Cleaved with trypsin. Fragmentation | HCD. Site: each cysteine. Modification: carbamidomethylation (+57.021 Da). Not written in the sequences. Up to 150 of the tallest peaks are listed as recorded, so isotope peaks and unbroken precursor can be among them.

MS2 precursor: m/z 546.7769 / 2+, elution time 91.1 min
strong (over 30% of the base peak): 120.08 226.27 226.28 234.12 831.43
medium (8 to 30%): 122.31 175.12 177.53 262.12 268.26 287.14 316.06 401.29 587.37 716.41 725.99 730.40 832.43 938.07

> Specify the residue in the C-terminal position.
Residue: arginine (R).

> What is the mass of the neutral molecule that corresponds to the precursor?
Mass (neutral) 1091.539 Da, computed as (m/z − 1.00728) × 2.

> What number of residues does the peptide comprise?
It has 8 residues.

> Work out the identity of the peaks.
[(175.12, "y1 +R"), (401.29, "y3 +IL"), (587.37, "y4 +W"), (716.41, "y5 +E"), (831.43, "y6 +D"), (262.12, "b2 +NF"), (234.12, "a2"), (120.08, "Imm-F"), (832.43, "y6 M+1")]

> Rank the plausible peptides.
NFDEWILR
ID confidence: 99%

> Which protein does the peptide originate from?
Adrenodoxin reductase (EZY10, A2PZC1, Chlamydomonas reinhardtii), residues 140 to 147 (shared; other genes: 1).

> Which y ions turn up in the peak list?
y1, y3, y4, y5 and y6.

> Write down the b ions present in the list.
b2.